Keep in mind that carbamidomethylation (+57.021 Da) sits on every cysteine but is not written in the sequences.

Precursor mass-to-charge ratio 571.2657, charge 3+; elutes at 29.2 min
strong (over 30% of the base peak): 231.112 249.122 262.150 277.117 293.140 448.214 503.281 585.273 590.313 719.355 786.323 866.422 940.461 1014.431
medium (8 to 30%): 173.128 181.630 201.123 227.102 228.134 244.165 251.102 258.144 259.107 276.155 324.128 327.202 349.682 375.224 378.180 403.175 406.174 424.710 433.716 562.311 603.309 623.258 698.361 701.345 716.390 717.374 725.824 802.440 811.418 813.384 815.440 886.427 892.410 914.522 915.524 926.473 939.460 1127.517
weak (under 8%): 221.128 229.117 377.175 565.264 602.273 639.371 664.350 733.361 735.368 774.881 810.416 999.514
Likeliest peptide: RMDYGYIDIHADSR (prob. 0.99)
Molecular formula: C73H110N22O24S | Theoretical neutral mass: 1710.7784 Da | Precursor error: -1.8 ppm | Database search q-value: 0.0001 | Neutral mass: 1710.775 Da | Stretches of unproven order: R1-D3, Y4-G5, S13-R14
Marked peaks:
262.15  y2
293.14  y5^2+
324.13  int HAD
349.68  y6^2+
377.18  y3
403.18  b3
448.21  y4
565.26  precursor-18^3+
585.27  y5
623.26  b5
698.36  y6
725.82  b12^2+
786.32  b6
813.38  y7
926.47  y8
1014.43  b8
1127.52  b9

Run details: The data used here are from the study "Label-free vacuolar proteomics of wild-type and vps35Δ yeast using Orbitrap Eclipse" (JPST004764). Origin (species): Saccharomyces cerevisiae. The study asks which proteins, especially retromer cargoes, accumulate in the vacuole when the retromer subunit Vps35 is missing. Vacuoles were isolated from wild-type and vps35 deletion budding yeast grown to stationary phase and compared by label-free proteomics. The sample: strain: BY4741; material: isolated vacuoles; genotype: vps35 deletion; time: stationary phase. The proteins had been digested by trypsin. Instrument: Orbitrap Eclipse (fragmentation by HCD).